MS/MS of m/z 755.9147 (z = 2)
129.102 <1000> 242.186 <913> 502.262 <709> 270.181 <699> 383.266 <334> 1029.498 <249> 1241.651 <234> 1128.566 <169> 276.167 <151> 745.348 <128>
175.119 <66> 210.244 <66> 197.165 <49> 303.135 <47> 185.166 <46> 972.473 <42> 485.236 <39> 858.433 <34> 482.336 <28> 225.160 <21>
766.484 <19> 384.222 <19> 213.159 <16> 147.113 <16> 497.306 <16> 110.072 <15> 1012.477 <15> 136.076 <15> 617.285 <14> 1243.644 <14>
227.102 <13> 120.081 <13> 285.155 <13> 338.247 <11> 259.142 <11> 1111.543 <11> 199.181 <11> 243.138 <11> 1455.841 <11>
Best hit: (+57.02)-VILVGNLGADPETR [likely]
Annotated peaks: 129.102 [a1] | 175.119 [y1] | 185.166 [LV-CO internal] | 213.159 [LV internal] | 227.102 [PE internal] | 242.186 [a2] | 259.142 [y2-NH3] | 270.181 [b2] | 276.167 [y2] | 285.155 [GNL internal] | 383.266 [b3] | 384.222 [LVGN internal] | 482.336 [b4] | 485.236 [y4-NH3] | 502.262 [y4] | 617.285 [y5] | 745.348 [y7] | 766.484 [b7] | 858.433 [y8] | 972.473 [y9] | 1012.477 [y10-NH3] | 1029.498 [y10] | 1111.543 [y11-NH3] | 1128.566 [y11] | 1241.651 [y12]

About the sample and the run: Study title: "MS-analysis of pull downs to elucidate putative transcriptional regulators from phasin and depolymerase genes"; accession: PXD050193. Taxonomy: Cupriavidus necator H16. Conditions of this sample: strain: Re2058/pCB113 (derived from H16); material: promoter pull-down eluate from crude protein extract; medium: mineral salts medium with canola oil and urea; treatment: promoter DNA pull-down. Protein cleavage by trypsin. The instrument was Q Exactive HF. Fragments with a clear isotope pattern were recalculated as singly charged ions.